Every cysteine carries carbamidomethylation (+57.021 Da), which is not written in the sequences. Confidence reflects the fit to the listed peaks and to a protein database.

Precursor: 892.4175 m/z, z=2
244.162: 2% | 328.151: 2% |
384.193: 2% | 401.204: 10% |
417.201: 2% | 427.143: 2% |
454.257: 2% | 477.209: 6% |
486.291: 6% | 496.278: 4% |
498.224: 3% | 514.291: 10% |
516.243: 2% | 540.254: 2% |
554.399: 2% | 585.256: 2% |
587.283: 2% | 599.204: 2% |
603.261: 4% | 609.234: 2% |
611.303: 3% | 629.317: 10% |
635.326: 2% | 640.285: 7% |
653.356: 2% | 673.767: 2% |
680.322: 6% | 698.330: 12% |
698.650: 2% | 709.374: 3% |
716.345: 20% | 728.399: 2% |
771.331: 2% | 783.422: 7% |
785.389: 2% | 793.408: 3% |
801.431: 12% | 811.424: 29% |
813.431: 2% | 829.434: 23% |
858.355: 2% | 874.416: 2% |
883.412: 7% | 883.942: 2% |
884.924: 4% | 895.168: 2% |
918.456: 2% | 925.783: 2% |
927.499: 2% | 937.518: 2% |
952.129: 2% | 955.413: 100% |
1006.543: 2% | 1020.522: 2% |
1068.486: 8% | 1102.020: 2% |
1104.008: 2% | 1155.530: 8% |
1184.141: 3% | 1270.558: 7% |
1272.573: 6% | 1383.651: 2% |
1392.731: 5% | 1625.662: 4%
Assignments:
| m/z | ion |
|---|---|
| 244.162 | a3 |
| 401.204 | b4 |
| 486.291 | a5 |
| 496.278 | b5-H2O |
| 514.291 | b5 |
| 611.303 | b6-H2O |
| 629.317 | b6 |
| 640.285 | y5 |
| 698.330 | b7-H2O |
| 716.345 | b7 |
| 771.331 | y6 |
| 811.424 | b8-H2O |
| 829.434 | b8 |
| 858.355 | y7 |
| 883.412 | prec-H2O 2+ |
| 955.413 | y8 |
| 1068.486 | y9 |
| 1155.530 | y10 |
| 1270.558 | y11 |
| 1383.651 | y12 |
Match: TGIEIDSIPSMYGMNR
Confidence: high
PTMs: none; Molecular formula: C75H122N20O26S2; Calculated monoisotopic mass: 1782.8281 Da; Error: -4.3 ppm; Matched intensity: 68%; Bonds covered: 8 of 15; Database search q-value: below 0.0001; Neutral mass: 1782.820 Da

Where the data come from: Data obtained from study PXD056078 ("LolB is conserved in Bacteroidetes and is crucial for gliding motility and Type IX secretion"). Species sampled: Flavobacterium johnsoniae. The proteins had been digested by trypsin. The measurements were made on timsTOF Pro.